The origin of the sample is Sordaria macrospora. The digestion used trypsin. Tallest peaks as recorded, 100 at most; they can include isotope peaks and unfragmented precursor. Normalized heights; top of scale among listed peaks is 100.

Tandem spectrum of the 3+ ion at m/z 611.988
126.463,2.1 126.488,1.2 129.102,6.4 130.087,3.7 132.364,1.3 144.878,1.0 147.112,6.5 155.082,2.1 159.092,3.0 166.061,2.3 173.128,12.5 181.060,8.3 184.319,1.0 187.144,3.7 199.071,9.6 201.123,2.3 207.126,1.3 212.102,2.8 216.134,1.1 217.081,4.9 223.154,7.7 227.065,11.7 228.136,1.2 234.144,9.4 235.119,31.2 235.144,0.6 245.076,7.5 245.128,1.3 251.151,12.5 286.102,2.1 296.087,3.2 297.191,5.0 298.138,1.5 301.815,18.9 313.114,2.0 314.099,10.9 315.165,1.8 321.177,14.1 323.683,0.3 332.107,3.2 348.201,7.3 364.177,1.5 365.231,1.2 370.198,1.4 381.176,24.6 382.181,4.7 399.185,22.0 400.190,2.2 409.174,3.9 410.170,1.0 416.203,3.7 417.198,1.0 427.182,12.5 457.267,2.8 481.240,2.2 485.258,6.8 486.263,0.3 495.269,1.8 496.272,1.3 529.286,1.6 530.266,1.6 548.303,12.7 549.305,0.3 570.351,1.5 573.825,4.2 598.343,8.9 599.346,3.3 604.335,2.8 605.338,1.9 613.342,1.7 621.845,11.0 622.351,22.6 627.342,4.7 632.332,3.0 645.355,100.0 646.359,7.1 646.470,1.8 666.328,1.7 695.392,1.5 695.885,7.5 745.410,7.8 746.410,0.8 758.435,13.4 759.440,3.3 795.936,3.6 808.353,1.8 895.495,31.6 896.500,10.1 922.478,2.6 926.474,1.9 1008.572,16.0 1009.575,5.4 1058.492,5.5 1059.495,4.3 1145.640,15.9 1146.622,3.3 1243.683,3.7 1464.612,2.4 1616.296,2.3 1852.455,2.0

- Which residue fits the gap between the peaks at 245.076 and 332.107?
  Between the peaks lies a gap of 87.031, matching serine (S), for which the residue mass is 87.032.

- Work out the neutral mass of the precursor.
  1832.942 Da [(m/z − 1.00728) × 3].

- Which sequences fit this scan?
  1. EDSIFPHIHLPGGISSK, probability 99%

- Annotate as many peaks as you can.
  129.102	y1-H2O
130.087	y1-NH3
147.112	y1
155.082	int PG
173.128	int SI-CO
201.123	int SI
207.126	int PH-CO
212.102	int PGG
216.134	y2-H2O
217.081	a2
223.154	int HI-CO
227.065	b2-H2O
234.144	y2
235.119	int PH
235.144	y2 M+1
245.076	b2
245.128	int FP
251.151	int HI
314.099	b3-H2O
315.165	int GGIS
321.177	y3
332.107	b3
348.201	int PHI
427.182	b4-H2O
485.258	int PHIH
486.263	int PHIH M+1
495.269	int IFPH
548.303	y6
549.305	y6 M+1
598.343	int PHIHL
599.346	int PHIHL M+1
621.845	y12^2
627.342	y7-H2O
645.355	y7
646.359	y7 M+1
695.392	y13^2
758.435	y8
759.440	y8 M+1
808.353	b7-H2O
895.495	y9
896.500	y9 M+1
1008.572	y10
1009.575	y10 M+1
1058.492	b9-H2O
1059.495	b9-H2O M+1
1145.640	y11